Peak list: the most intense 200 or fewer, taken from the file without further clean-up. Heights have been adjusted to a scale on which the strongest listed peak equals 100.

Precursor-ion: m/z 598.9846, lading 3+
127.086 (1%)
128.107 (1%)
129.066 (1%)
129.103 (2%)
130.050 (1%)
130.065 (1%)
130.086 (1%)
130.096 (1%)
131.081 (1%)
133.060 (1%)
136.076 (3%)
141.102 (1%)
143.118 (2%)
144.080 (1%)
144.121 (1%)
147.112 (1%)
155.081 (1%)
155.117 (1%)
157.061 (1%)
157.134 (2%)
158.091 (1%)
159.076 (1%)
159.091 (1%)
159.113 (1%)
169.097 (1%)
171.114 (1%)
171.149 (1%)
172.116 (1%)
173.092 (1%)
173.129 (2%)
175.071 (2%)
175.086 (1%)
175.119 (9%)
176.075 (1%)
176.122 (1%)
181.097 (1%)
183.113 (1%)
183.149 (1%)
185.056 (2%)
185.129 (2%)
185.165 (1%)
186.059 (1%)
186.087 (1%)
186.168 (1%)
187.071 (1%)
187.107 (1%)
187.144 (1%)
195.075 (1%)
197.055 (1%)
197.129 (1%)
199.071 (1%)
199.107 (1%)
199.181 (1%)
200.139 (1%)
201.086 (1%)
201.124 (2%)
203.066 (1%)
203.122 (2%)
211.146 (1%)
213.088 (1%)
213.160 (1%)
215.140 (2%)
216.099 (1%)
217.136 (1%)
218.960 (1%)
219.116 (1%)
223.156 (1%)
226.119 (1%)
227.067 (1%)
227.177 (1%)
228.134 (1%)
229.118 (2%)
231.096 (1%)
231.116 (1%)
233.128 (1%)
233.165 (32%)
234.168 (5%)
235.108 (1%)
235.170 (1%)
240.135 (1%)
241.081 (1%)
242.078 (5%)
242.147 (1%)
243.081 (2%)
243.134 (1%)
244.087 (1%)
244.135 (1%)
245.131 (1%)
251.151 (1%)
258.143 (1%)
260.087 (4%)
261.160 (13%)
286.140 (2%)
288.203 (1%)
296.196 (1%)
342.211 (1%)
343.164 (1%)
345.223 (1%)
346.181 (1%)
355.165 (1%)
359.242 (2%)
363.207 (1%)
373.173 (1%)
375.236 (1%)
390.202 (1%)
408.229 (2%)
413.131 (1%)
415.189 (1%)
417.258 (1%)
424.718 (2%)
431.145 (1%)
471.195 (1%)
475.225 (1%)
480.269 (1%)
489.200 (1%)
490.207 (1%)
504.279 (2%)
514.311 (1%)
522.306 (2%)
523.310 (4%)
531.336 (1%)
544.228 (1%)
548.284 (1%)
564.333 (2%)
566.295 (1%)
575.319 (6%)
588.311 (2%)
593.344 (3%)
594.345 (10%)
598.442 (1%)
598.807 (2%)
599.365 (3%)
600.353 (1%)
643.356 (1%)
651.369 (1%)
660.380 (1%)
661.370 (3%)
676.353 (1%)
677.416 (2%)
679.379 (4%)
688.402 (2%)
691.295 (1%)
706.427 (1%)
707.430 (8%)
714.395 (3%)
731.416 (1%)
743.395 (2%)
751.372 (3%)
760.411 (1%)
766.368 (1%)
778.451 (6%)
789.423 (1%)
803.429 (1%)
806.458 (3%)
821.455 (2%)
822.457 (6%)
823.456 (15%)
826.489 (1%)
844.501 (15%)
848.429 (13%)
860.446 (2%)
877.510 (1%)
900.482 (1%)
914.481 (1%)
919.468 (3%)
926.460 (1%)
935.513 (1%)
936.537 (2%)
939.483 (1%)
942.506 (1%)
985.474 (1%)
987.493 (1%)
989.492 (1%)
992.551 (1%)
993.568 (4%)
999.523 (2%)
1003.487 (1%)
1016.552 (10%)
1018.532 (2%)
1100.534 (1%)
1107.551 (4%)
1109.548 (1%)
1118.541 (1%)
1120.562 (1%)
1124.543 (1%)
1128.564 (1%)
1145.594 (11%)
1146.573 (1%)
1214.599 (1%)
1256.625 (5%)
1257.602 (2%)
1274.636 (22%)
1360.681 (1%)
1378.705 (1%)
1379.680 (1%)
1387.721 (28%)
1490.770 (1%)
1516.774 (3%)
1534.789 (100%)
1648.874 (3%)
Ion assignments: no ion series assigned
Proposed peptide: unassigned
Neutral mass: 1793.932 Da

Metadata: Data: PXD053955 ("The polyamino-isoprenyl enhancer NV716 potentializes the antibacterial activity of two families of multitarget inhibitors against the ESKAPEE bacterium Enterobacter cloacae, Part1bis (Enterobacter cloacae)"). Sample from Enterobacter cloacae. Conditions of this sample: strain: ATCC 23355; material: cell lysate; extract: streptavidin enrichment of click-labelled proteins. Cleaved with trypsin. For these measurements the instrument was Q Exactive Plus. Multiply charged fragments may be listed at their singly charged m/z, since the data were charge-deconvoluted.